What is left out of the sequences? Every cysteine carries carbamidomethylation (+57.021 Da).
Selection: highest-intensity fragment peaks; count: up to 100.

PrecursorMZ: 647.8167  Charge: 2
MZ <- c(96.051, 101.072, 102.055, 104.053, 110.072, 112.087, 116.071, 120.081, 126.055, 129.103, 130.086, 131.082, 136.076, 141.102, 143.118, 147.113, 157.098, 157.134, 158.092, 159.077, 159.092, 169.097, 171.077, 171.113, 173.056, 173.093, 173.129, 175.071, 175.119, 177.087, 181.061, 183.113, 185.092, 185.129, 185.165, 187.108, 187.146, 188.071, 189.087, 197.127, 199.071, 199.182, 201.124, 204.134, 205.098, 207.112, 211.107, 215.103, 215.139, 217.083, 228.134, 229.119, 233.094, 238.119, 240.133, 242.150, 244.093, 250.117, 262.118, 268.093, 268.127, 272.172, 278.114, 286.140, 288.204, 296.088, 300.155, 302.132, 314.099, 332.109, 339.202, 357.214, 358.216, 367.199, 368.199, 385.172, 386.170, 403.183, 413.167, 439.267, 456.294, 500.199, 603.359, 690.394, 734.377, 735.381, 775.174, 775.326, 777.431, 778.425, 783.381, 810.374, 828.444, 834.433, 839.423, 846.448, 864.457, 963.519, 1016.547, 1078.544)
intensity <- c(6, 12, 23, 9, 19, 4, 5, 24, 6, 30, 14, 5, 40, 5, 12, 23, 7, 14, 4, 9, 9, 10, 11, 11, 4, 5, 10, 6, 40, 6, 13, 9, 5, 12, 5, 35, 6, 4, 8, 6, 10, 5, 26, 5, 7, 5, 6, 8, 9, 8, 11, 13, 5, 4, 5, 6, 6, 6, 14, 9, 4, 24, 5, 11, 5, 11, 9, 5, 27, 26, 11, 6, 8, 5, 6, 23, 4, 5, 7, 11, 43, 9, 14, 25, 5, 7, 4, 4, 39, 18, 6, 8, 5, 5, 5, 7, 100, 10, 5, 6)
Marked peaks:
175.119	y1 +R
288.204	y2 +L
456.294	y4 +PA
603.359	y5 +F
690.394	y6 +S
777.431	y7 +S
864.457	y8 +S
963.519	y9 +V
1078.544	y10 +D
217.083	b2 +ES
332.109	b3 +D
158.092	y1-NH3
439.267	y4-NH3
846.448	y8-H2O
199.071	b2-H2O
314.099	b3-H2O
413.167	b4-H2O
500.199	b5-H2O
102.055	a1
189.087	a2
302.132	int. SDV
112.087	immonium R-NH3
120.081	immonium F
First choice: ESDVSSSFPALR
Posterior probability: 99%
Formula: C55H87N15O21; Theoretical neutral mass: 1293.6201 Da; Share of listed intensity explained: 38%; Cleavages seen: 9 of 11; Peptide ends: one end was not made by the enzyme

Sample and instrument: Proteins were cut into peptides with trypsin. Peptides were fragmented with HCD.